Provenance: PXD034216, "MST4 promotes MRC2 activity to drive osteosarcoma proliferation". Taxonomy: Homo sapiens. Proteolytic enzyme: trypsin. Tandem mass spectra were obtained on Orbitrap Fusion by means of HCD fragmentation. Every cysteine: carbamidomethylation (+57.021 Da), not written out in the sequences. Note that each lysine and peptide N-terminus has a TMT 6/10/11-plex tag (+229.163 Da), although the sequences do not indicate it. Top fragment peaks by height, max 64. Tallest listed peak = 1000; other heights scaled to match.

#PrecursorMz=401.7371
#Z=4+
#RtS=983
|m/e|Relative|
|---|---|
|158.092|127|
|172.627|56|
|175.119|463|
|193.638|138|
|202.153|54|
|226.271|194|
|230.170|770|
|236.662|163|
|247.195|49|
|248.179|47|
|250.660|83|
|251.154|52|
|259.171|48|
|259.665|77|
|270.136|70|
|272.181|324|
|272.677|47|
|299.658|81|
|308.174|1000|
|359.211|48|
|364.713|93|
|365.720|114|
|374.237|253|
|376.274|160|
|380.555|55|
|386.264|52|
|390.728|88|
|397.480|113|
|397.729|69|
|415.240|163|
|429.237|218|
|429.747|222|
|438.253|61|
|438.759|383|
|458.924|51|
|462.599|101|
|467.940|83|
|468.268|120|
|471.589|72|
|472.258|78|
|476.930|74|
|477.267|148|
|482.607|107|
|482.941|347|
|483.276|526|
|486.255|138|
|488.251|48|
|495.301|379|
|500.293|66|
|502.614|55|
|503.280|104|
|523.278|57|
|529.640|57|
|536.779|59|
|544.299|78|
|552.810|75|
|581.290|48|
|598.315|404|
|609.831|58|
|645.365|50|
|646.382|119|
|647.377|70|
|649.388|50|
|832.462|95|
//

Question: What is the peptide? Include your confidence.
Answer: RNDLENTKR
Estimated confidence: confident

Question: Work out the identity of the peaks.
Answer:
m/z 158.092: y1-NH3
m/z 175.119: y1
m/z 193.638: b1^2
m/z 230.170: intact tag
m/z 250.660: b2^2
m/z 299.658: b3-NH3^2
m/z 308.174: b3^2
m/z 364.713: b4^2
m/z 365.720: y4-NH3^2
m/z 374.237: y4^2
m/z 386.264: b1
m/z 397.480: p-NH3^4
m/z 397.729: p-NH3^4+i
m/z 429.237: b5^2
m/z 429.747: y5-H2O^2
m/z 438.759: y5^2
m/z 486.255: b6^2
m/z 495.301: y6^2
m/z 536.779: b7^2
m/z 544.299: y7-NH3^2
m/z 552.810: y7^2
m/z 598.315: b3-NH3
m/z 609.831: y8^2